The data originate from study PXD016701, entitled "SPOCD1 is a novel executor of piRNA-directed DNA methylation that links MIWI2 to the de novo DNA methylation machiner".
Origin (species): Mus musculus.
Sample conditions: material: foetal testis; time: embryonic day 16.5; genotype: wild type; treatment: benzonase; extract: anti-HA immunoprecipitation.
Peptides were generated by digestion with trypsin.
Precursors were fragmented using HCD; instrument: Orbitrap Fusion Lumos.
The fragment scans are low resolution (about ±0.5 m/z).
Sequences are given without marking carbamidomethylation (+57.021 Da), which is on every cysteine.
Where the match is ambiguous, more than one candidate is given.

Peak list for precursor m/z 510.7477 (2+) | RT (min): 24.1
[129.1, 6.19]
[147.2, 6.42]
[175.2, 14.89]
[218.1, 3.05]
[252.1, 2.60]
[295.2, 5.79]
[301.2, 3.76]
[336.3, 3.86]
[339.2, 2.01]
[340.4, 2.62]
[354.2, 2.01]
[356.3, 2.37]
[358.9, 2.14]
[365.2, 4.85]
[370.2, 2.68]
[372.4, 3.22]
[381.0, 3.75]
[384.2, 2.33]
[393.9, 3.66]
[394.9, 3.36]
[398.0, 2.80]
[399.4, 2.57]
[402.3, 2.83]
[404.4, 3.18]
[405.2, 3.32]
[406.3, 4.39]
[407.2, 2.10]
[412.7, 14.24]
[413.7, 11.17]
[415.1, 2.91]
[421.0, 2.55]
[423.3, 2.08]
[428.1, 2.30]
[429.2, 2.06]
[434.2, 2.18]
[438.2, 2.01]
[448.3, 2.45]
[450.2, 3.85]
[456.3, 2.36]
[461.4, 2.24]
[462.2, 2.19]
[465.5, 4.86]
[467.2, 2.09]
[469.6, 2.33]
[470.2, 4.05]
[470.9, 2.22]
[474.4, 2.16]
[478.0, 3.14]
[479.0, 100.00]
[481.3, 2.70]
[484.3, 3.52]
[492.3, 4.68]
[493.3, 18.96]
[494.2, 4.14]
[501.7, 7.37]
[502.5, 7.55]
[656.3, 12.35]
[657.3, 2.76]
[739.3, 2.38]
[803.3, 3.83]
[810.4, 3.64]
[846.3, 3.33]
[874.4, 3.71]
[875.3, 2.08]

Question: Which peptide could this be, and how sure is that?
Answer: {"RQAQGDM[Oxidation]AK": "secure"}

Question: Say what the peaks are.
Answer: 147.2 is y1, 218.1 is y2, 339.2 is b3-NH3, 356.3 is b3, 365.2 is y3, 456.3 is a4, 467.2 is b4-NH3, 484.3 is b4, 656.3 is b6, 657.3 is b6 iso1, 803.3 is b7, 874.4 is b8, 875.3 is b8 iso1

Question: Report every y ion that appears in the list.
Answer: y1, y2 and y3.

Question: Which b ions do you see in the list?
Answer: b3, b4, b6, b7 and b8.